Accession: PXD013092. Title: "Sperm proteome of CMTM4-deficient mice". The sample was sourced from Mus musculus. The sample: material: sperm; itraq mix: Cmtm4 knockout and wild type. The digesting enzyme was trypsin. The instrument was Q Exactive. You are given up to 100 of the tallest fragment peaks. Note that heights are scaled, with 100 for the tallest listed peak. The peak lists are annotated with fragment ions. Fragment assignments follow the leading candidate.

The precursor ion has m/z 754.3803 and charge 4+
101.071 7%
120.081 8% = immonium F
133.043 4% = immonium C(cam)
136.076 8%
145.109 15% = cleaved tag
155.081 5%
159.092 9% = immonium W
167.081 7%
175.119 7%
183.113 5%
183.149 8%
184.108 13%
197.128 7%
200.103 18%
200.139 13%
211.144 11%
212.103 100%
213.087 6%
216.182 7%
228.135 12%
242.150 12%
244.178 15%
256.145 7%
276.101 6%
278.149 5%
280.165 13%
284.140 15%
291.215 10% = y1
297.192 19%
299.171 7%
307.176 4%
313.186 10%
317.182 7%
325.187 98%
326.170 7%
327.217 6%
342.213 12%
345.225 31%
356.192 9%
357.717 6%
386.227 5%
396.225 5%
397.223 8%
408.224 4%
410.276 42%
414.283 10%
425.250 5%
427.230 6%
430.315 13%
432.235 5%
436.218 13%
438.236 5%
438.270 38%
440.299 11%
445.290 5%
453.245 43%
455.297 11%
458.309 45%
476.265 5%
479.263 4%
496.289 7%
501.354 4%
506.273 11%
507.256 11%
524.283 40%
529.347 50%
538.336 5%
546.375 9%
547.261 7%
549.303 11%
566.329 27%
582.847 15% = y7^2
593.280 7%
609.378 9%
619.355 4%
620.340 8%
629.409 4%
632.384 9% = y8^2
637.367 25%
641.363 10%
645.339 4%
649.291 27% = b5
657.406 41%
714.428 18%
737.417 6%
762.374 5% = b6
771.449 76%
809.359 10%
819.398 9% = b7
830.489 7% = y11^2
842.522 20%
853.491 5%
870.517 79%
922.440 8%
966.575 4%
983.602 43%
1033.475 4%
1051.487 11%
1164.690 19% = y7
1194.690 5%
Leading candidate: (+144.10)-STSNDLGC(+57.02)TC(+57.02)DPWIVPIK(+144.10)DFEK(+144.10) [0.90]
Modified residues: an iTRAQ 4-plex tag on the N-terminus, carbamidomethylation on C8, carbamidomethylation on C10, an iTRAQ 4-plex tag on K18 and an iTRAQ 4-plex tag on K22
Formula: C124[13C]9H208N31[15N]3O41S2
Calculated mass: 3013.4891 Da
Error: +1.0 ppm
Intensity explained: 9%
Backbone bonds with an ion: 7 of 21